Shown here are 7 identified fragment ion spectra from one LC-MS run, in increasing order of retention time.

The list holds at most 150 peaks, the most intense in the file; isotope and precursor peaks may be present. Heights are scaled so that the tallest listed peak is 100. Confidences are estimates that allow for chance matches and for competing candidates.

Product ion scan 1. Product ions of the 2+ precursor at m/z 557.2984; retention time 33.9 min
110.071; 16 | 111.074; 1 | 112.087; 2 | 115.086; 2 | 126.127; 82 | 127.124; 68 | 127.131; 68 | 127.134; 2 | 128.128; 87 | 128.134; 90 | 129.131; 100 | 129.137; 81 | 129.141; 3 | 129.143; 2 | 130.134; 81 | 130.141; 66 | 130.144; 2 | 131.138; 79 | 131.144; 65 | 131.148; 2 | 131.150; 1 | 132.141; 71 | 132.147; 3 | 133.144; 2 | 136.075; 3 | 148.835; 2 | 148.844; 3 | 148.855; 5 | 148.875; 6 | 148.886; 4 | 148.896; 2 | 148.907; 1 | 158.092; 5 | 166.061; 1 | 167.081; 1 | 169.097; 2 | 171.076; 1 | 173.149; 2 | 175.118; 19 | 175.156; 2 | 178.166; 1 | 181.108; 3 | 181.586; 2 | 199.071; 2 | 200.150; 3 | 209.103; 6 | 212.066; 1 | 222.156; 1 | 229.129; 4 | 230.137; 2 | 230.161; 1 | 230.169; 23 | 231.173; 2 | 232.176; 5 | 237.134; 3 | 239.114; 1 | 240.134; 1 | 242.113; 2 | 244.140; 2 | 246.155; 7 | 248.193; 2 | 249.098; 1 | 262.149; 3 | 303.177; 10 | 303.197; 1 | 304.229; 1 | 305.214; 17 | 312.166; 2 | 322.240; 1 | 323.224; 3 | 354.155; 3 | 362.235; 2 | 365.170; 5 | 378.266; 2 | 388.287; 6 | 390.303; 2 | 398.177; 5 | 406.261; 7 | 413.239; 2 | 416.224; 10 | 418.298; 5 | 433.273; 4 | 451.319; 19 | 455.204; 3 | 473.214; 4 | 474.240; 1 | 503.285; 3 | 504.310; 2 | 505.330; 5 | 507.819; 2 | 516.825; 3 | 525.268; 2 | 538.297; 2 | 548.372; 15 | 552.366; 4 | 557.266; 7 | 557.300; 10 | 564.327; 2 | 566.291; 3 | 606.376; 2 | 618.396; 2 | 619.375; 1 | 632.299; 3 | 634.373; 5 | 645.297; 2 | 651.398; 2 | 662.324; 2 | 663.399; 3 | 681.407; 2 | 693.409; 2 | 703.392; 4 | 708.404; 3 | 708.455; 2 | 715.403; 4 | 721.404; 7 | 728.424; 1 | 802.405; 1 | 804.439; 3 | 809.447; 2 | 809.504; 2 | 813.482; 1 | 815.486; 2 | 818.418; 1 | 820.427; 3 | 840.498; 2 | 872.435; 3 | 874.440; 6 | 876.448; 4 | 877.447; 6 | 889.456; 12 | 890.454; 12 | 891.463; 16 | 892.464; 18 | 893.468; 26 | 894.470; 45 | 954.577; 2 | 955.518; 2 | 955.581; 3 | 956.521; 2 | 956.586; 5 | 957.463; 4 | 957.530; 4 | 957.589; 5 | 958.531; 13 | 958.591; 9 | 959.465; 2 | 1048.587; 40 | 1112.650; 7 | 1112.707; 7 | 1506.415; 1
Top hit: (+304.21)-LSESM(+15.99)AR
Match confidence: fairly high, 90%
PTMs: a TMTpro tag on the N-terminus and oxidation on M5 | Molecular formula: C39[13C]7H81N11[15N]2O16S | Intensity explained: 67% | Taxon: Mus musculus | Observed mass: 1112.582 Da | Order taken from the database: none
Annotation: 175.118 y1 +R; 246.155 y2 +A; 418.298 b1 +(+304.21)-L; 505.330 b2 +S; 634.373 b3 +E; 721.404 b4 +S; 158.092 y1-NH3; 229.129 y2-NH3; 416.224 y4-CH4SO; 632.299 y6-CH4SO; 703.392 b4-H2O; 804.439 b5-CH4SO; 390.303 a1; 606.376 a3; 693.409 a4; 557.300 parent++; 112.087 immonium R-NH3; 305.214 cleaved tag; 126.127 tag reporter; 127.124 tag reporter; 127.131 tag reporter; 127.134 tag reporter; 128.128 tag reporter; 128.134 tag reporter; 129.131 tag reporter; 129.137 tag reporter; 129.141 tag reporter; 129.143 tag reporter; 130.134 tag reporter; 130.141 tag reporter; 130.144 tag reporter; 131.138 tag reporter; 131.144 tag reporter; 131.148 tag reporter; 131.150 tag reporter; 132.141 tag reporter; 132.147 tag reporter; 133.144 tag reporter

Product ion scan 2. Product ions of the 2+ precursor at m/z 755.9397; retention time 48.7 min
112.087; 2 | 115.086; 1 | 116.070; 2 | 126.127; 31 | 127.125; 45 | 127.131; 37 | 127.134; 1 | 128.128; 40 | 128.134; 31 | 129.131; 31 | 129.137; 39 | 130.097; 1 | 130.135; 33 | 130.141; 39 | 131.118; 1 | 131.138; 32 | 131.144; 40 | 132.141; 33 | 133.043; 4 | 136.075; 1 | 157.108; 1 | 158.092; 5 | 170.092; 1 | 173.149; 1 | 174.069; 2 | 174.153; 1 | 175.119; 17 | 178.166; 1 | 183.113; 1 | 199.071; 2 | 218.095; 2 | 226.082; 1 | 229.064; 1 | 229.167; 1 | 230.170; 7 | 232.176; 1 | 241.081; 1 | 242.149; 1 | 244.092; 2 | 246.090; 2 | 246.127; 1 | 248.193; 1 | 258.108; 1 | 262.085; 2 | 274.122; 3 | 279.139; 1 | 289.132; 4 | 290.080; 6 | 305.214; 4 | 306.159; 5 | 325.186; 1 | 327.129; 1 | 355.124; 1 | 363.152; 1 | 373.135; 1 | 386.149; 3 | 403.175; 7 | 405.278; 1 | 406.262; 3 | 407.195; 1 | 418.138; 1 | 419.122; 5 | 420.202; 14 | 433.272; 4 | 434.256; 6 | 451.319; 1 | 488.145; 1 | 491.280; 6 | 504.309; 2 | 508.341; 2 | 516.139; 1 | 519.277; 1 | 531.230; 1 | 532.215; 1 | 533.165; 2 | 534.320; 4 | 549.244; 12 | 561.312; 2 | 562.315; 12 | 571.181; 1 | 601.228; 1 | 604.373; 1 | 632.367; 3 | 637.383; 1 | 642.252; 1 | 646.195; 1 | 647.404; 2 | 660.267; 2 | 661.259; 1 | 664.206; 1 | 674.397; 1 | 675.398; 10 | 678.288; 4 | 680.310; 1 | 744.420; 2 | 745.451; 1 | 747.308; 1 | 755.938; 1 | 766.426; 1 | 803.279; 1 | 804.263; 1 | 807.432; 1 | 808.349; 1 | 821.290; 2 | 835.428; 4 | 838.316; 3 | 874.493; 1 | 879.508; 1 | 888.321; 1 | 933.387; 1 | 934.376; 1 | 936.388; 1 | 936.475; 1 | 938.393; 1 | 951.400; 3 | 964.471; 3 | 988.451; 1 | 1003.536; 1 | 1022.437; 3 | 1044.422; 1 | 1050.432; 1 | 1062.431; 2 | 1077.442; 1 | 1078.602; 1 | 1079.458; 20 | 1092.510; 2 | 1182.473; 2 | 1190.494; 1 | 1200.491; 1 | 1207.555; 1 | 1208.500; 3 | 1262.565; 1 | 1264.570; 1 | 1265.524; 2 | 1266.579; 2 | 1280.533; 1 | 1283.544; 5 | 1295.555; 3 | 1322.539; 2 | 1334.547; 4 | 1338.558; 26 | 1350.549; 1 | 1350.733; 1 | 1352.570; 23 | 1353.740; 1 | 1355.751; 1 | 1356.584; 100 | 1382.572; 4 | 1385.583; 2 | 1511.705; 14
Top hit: (+304.21)-QAQLEEGK(+304.21)
Match confidence: fairly high, 90%
PTMs: a TMTpro tag on the N-terminus and a TMTpro tag on K8 | Molecular formula: C53[13C]14H113N13[15N]4O21 | Intensity explained: 50% | Observed mass: 1509.865 Da | Order taken from the database: none
Annotation: 451.319 y1 +K(+304.21); 508.341 y2 +G; 637.383 y3 +E; 766.426 y4 +E; 879.508 y5 +L; 1078.602 y7 +AQ; 433.272 b1 +(+304.21)-Q; 504.309 b2 +A; 632.367 b3 +Q; 745.451 b4 +L; 874.493 b5 +E; 1003.536 b6 +E; 405.278 a1; 604.373 a3; 755.938 parent++; 305.214 cleaved tag; 126.127 tag reporter; 127.125 tag reporter; 127.131 tag reporter; 127.134 tag reporter; 128.128 tag reporter; 128.134 tag reporter; 129.131 tag reporter; 129.137 tag reporter; 130.135 tag reporter; 130.141 tag reporter; 131.138 tag reporter; 131.144 tag reporter; 132.141 tag reporter
Probably co-isolated: (+304.21)-EGALC(+57.02)EENMR [z=2] - 175.119 y1; 306.159 y2; 420.202 y3; 491.280 b2; 549.244 y4; 562.315 b3; 675.398 b4; 678.288 y5; 835.428 b5; 838.316 y6; 951.400 y7; 964.471 b6; 1022.437 y8; 1079.458 y9; 1207.555 b8

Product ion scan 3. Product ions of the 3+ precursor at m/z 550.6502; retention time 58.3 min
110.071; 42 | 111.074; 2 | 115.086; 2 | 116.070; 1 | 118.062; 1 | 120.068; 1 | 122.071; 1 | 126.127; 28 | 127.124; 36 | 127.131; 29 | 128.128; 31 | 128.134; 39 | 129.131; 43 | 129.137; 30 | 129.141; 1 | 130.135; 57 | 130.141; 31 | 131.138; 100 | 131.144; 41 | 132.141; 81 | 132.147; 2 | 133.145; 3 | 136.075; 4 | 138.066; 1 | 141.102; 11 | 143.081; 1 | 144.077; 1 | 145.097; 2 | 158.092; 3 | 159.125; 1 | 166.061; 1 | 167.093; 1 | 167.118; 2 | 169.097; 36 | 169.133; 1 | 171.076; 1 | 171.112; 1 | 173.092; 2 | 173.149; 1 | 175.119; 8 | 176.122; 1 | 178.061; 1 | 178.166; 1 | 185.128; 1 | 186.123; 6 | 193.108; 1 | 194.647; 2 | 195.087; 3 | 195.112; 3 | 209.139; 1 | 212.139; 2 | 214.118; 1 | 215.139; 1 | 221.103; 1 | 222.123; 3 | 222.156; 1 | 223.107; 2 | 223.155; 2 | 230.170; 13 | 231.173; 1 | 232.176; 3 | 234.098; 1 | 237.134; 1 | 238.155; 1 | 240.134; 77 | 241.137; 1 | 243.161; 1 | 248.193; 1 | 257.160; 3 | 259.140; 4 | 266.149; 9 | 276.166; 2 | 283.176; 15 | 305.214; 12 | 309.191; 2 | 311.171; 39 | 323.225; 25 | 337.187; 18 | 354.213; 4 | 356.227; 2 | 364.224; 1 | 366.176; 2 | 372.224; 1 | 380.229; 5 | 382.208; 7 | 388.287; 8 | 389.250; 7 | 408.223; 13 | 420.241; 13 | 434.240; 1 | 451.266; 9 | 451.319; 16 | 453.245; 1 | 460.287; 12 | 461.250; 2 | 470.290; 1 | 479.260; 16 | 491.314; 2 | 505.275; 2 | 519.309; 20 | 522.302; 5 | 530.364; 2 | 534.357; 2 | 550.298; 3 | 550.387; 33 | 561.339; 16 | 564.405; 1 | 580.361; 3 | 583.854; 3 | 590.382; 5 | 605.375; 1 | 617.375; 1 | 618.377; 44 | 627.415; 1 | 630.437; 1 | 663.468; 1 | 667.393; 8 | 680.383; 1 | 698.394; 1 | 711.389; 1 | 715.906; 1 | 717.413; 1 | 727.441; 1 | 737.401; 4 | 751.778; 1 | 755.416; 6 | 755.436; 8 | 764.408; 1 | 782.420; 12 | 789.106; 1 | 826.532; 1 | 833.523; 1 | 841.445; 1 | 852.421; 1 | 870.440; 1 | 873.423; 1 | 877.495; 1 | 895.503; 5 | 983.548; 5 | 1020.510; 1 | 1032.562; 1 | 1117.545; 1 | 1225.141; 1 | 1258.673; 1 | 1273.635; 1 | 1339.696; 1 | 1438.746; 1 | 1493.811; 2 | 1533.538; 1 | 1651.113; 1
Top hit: (+304.21)-DVVHIDSEK(+304.21)
Match confidence: high, 99%
PTMs: a TMTpro tag on the N-terminus and a TMTpro tag on K9 | Molecular formula: C60[13C]14H122N14[15N]4O23 | Intensity explained: 59% | Taxon: Mus musculus | Observed mass: 1648.929 Da | Order taken from the database: none
Annotation: 451.319 y1 +K(+304.21); 580.361 y2 +E; 667.393 y3 +S; 782.420 y4 +D; 895.503 y5 +I; 1032.562 y6 +H; 420.241 b1 +(+304.21)-D; 519.309 b2 +V; 618.377 b3 +V; 755.436 b4 +H; 983.548 b6 +ID; 764.408 y4-H2O; 877.495 y5-H2O; 491.314 a2; 590.382 a3; 727.441 a4; 366.176 internal HID; 110.071 immonium H; 305.214 cleaved tag; 126.127 tag reporter; 127.124 tag reporter; 127.131 tag reporter; 128.128 tag reporter; 128.134 tag reporter; 129.131 tag reporter; 129.137 tag reporter; 129.141 tag reporter; 130.135 tag reporter; 130.141 tag reporter; 131.138 tag reporter; 131.144 tag reporter; 132.141 tag reporter; 132.147 tag reporter; 133.145 tag reporter; 111.074 immonium H iso1

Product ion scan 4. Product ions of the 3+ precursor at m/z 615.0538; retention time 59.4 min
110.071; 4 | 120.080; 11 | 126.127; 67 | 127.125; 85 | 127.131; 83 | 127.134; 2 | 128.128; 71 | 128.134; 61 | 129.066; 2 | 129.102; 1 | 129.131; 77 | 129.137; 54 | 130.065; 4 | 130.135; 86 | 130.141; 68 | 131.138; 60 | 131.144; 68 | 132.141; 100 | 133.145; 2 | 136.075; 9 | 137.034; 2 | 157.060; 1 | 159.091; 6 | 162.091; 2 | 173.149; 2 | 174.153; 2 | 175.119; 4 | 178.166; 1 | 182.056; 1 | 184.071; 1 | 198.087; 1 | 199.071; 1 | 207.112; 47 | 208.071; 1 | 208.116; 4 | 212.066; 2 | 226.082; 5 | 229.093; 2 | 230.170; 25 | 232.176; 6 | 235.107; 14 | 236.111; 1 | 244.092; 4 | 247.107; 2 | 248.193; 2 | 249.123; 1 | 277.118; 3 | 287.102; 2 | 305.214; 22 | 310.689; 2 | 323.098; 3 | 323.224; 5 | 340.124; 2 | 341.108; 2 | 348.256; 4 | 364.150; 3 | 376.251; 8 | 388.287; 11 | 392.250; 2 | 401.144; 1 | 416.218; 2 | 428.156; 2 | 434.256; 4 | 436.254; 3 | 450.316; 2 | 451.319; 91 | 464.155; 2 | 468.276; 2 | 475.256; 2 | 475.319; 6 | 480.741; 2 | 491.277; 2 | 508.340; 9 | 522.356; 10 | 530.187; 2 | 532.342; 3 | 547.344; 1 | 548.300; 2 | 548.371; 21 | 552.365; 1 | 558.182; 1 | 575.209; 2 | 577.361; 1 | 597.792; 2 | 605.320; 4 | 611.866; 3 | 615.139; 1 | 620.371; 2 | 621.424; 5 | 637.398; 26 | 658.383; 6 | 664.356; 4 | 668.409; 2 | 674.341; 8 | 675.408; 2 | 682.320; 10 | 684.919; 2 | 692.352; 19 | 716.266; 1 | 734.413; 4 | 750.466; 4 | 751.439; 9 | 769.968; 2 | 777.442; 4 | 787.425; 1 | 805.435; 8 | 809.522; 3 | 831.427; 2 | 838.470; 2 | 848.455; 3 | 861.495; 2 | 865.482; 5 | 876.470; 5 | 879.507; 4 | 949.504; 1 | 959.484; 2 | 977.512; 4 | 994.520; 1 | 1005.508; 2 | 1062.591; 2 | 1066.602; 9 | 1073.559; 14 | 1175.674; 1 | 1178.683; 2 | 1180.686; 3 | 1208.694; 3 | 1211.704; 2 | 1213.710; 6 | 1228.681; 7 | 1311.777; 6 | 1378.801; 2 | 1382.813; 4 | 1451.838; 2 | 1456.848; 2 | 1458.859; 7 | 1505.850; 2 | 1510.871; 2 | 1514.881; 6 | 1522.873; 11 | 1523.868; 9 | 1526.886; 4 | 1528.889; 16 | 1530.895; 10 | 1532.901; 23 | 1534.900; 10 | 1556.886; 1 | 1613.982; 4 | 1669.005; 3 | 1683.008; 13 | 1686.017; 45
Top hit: (+304.21)-AVGK(+304.21)EELGK(+304.21)
Match confidence: high, 99%
PTMs: a TMTpro tag on the N-terminus, a TMTpro tag on K4 and a TMTpro tag on K9 | Molecular formula: C64[13C]21H146N14[15N]6O23 | Intensity explained: 62% | Taxon: Mus musculus | Observed mass: 1842.140 Da | Order taken from the database: none
Annotation: 451.319 y1 +K(+304.21); 508.340 y2 +G; 621.424 y3 +L; 750.466 y4 +E; 879.507 y5 +E; 684.919 y7++ +GK(+304.21); 376.251 b1 +(+304.21)-A; 475.319 b2 +V; 532.342 b3 +G; 547.344 b5++ +K(+304.21)E; 611.866 b6++ +E; 668.409 b7++ +L; 861.495 y5-H2O; 348.256 a1; 305.214 cleaved tag; 126.127 tag reporter; 127.125 tag reporter; 127.131 tag reporter; 127.134 tag reporter; 128.128 tag reporter; 128.134 tag reporter; 129.131 tag reporter; 129.137 tag reporter; 130.135 tag reporter; 130.141 tag reporter; 131.138 tag reporter; 131.144 tag reporter; 132.141 tag reporter; 133.145 tag reporter

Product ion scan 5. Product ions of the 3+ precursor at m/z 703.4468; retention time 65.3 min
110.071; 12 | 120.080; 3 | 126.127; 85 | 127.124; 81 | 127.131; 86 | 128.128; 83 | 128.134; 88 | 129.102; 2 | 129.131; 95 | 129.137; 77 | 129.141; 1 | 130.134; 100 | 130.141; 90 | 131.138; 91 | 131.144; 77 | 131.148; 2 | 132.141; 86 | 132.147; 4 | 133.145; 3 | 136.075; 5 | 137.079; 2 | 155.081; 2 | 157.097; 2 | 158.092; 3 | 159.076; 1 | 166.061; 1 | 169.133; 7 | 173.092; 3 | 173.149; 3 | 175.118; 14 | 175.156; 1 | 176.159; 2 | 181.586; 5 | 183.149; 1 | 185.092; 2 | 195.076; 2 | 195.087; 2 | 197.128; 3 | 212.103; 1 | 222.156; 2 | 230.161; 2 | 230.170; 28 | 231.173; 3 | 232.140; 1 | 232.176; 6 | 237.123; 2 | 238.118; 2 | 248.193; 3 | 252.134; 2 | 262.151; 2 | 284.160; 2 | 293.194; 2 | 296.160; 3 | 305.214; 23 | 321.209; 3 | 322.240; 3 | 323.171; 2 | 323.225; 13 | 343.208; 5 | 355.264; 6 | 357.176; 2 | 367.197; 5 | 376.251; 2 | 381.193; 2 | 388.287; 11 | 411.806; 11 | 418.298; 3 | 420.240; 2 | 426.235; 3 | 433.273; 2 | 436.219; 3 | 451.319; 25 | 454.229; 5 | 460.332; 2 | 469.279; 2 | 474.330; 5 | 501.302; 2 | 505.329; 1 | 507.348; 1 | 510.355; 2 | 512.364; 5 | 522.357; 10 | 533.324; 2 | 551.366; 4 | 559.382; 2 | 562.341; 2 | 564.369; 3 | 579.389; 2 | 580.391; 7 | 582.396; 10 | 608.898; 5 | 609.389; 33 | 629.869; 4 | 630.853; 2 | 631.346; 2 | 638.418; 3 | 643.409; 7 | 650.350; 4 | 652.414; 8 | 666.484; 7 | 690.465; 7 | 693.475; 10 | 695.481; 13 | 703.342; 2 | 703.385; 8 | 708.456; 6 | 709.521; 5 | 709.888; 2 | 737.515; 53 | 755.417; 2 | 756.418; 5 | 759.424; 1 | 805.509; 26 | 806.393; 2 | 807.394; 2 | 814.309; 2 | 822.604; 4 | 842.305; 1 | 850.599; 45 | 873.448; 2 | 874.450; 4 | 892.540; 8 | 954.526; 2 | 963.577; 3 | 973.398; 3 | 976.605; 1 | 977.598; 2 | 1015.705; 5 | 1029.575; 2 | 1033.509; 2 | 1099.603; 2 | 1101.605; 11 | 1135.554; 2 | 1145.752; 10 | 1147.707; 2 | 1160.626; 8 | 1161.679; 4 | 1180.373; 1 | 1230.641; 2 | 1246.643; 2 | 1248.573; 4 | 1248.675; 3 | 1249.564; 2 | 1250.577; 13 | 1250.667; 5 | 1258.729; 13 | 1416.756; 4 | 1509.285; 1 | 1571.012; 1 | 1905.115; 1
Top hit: (+304.21)-K(+304.21)LPPTASPVSAK(+304.21)
Match confidence: high, 99%
PTMs: a TMTpro tag on the N-terminus, a TMTpro tag on K1 and a TMTpro tag on K12 | Molecular formula: C78[13C]21H169N17[15N]6O25 | Intensity explained: 78% | Taxon: Mus musculus | Observed mass: 2107.319 Da | Order taken from the database: P4-T5
Annotation: 451.319 y1 +K(+304.21); 522.357 y2 +A; 609.389 y3 +S; 708.456 y4 +V; 805.509 y5 +P; 892.540 y6 +S; 963.577 y7 +A; 1161.679 y9 +PT; 1258.729 y10 +P; 629.869 y10++; 737.515 b1 +(+304.21)-K(+304.21); 850.599 b2 +L; 474.330 b3++ +P; 1145.752 b5 +PT; 608.898 b6++ +A; 652.414 b7++ +S; 505.329 y2-NH3; 564.369 b5-H2O++; 643.409 b7-H2O++; 709.521 a1; 822.604 a2; 155.081 internal TA-H2O; 157.097 internal SP-CO; 159.076 internal AS; 169.133 internal PV-CO; 173.092 internal TA; 185.092 internal SP; 197.128 internal PV; 284.160 internal SPV; 296.160 internal PPT; 357.176 internal PTAS; 367.197 internal PPTA; 454.229 internal PPTAS; 305.214 cleaved tag; 126.127 tag reporter; 127.124 tag reporter; 127.131 tag reporter; 128.128 tag reporter; 128.134 tag reporter; 129.131 tag reporter; 129.137 tag reporter; 129.141 tag reporter; 130.134 tag reporter; 130.141 tag reporter; 131.138 tag reporter; 131.144 tag reporter; 131.148 tag reporter; 132.141 tag reporter; 132.147 tag reporter; 133.145 tag reporter

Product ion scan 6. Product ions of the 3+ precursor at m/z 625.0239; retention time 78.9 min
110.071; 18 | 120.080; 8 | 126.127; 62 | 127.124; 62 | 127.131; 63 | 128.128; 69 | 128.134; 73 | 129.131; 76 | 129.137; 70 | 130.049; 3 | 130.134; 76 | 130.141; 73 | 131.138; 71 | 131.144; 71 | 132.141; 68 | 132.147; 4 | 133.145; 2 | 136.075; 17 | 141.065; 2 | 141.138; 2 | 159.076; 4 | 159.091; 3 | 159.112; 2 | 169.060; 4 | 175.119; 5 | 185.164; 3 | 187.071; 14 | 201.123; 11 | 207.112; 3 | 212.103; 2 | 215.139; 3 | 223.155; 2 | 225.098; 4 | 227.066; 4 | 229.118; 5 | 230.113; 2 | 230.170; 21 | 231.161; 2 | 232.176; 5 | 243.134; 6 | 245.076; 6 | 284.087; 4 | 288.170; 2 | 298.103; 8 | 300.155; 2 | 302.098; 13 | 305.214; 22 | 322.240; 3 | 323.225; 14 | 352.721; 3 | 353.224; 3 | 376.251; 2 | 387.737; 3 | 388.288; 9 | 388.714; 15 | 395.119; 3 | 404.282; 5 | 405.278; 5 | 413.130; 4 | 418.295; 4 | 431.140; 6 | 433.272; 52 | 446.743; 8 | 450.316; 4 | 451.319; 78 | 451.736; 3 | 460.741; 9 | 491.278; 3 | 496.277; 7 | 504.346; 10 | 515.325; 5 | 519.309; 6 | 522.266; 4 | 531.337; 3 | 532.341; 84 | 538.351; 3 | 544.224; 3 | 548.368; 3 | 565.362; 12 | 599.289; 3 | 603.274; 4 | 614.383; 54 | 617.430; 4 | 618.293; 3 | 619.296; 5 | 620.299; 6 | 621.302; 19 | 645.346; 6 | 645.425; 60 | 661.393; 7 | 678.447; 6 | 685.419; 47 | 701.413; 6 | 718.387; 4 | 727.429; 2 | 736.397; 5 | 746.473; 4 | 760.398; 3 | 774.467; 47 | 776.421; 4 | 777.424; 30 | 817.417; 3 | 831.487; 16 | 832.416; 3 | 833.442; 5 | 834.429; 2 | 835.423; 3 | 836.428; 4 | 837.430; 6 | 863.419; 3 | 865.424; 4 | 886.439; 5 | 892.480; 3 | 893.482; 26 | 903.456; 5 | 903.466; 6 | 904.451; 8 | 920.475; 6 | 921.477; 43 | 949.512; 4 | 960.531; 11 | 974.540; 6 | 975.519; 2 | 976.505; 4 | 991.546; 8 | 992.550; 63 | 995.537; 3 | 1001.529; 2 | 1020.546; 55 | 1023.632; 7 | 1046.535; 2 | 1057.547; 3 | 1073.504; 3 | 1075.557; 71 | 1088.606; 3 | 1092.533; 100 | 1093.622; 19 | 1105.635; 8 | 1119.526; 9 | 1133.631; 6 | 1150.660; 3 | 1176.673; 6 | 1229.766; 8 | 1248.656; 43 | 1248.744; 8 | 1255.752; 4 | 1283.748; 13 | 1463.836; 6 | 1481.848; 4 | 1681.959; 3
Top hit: (+304.21)-QVLEGEDIAYK(+304.21)
Match confidence: high, 99%
PTMs: a TMTpro tag on the N-terminus and a TMTpro tag on K11 | Molecular formula: C72[13C]14H139N15[15N]4O26 | Intensity explained: 61% | Taxon: Mus musculus | Observed mass: 1872.050 Da | Order taken from the database: none
Annotation: 451.319 y1 +K(+304.21); 614.383 y2 +Y; 685.419 y3 +A; 433.272 b1 +(+304.21)-Q; 532.341 b2 +V; 645.425 b3 +L; 774.467 b4 +E; 831.487 b5 +G; 960.531 b6 +E; 1075.557 b7 +D; 1057.547 b7-H2O; 405.278 a1; 504.346 a2; 617.430 a3; 746.473 a4; 284.087 internal GED-H2O; 300.155 internal LEG; 302.098 internal GED; 431.140 internal EGED; 136.075 immonium Y; 305.214 cleaved tag; 126.127 tag reporter; 127.124 tag reporter; 127.131 tag reporter; 128.128 tag reporter; 128.134 tag reporter; 129.131 tag reporter; 129.137 tag reporter; 130.134 tag reporter; 130.141 tag reporter; 131.138 tag reporter; 131.144 tag reporter; 132.141 tag reporter; 132.147 tag reporter; 133.145 tag reporter

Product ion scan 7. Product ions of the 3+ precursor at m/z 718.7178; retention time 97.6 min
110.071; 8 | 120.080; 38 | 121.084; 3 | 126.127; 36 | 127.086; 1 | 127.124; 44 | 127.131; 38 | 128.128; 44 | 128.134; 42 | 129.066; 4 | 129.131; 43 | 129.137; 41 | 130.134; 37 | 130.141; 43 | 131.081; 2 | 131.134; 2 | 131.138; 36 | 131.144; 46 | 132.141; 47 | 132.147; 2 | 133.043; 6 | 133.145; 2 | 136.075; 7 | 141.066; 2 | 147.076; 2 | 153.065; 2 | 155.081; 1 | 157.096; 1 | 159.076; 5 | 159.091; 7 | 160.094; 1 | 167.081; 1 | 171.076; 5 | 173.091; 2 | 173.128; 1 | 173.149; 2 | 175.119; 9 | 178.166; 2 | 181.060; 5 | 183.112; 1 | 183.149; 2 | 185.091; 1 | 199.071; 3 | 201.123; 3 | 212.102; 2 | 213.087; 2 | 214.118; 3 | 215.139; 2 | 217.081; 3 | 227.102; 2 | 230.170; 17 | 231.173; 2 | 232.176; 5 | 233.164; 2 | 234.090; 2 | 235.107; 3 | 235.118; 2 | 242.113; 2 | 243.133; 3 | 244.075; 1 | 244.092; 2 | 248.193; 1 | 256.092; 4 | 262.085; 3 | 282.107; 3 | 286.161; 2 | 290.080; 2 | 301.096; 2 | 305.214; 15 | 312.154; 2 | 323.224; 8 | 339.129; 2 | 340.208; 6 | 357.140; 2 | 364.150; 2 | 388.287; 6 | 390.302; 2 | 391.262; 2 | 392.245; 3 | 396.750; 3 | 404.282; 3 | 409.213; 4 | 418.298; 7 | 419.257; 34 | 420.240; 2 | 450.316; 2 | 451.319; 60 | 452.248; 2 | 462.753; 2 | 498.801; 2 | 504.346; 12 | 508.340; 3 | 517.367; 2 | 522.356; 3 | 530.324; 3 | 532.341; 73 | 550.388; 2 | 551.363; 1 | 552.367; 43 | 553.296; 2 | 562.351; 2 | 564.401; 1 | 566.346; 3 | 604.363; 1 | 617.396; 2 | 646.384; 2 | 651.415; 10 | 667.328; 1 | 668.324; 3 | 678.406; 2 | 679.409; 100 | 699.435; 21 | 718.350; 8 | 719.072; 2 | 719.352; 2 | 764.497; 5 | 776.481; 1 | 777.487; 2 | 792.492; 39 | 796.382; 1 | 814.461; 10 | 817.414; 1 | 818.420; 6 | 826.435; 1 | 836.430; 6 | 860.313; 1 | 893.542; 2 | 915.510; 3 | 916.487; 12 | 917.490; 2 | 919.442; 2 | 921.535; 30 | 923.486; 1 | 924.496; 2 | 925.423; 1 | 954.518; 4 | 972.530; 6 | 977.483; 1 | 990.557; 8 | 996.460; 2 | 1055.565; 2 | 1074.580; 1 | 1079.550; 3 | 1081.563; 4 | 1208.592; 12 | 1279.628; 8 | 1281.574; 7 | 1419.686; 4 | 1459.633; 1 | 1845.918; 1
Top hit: (+304.21)-NIFIEC(+57.02)TGTDFTK(+304.21)
Match confidence: high, 99%
PTMs: a TMTpro tag on the N-terminus, carbamidomethylation on C6 and a TMTpro tag on K13 | Molecular formula: C84[13C]14H154N18[15N]4O29S | Intensity explained: 77% | Taxon: Mus musculus | Observed mass: 2153.132 Da | Order taken from the database: none
Annotation: 451.319 y1 +K(+304.21); 552.367 y2 +T; 699.435 y3 +F; 814.461 y4 +D; 915.510 y5 +T; 972.530 y6 +G; 419.257 b1 +(+304.21)-N; 532.341 b2 +I; 679.409 b3 +F; 792.492 b4 +I; 921.535 b5 +E; 1081.563 b6 +C(+57.02); 954.518 y6-H2O; 1055.565 y7-H2O; 391.262 a1; 504.346 a2; 651.415 a3; 764.497 a4; 893.542 a5; 131.081 internal TG-CO; 141.066 internal TG-H2O; 159.076 internal TG; 199.071 internal TD-H2O; 215.139 internal IE-CO; 217.081 internal TD; 234.090 internal C(+57.02)T-CO; 243.133 internal IE; 244.075 internal C(+57.02)T-H2O; 262.085 internal C(+57.02)T; 290.080 internal EC(+57.02); 364.150 internal TDF; 120.080 immonium F; 133.043 immonium C(cam); 305.214 cleaved tag; 126.127 tag reporter; 127.124 tag reporter; 127.131 tag reporter; 128.128 tag reporter; 128.134 tag reporter; 129.131 tag reporter; 129.137 tag reporter; 130.134 tag reporter; 130.141 tag reporter; 131.134 tag reporter; 131.138 tag reporter; 131.144 tag reporter; 132.141 tag reporter; 132.147 tag reporter; 133.145 tag reporter; 121.084 immonium F iso1

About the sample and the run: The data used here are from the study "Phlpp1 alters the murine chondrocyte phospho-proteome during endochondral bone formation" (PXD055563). organism=Mus musculus. The study asks whether the phosphatases Phlpp1 and Phlpp2 regulate endochondral ossification and how their loss changes chondrocyte signaling. Chondrocytes from wild type, Phlpp1-/-, Phlpp2-/- and Phlpp1/2 double knockout mice were profiled by TMTpro-multiplexed total and phospho-proteomics, alongside transcriptomics. Sample conditions: material: chondrocytes; extract: total protein (unenriched); fraction: 09. Proteolysis was carried out with trypsin. Source instrument: Orbitrap Fusion Lumos.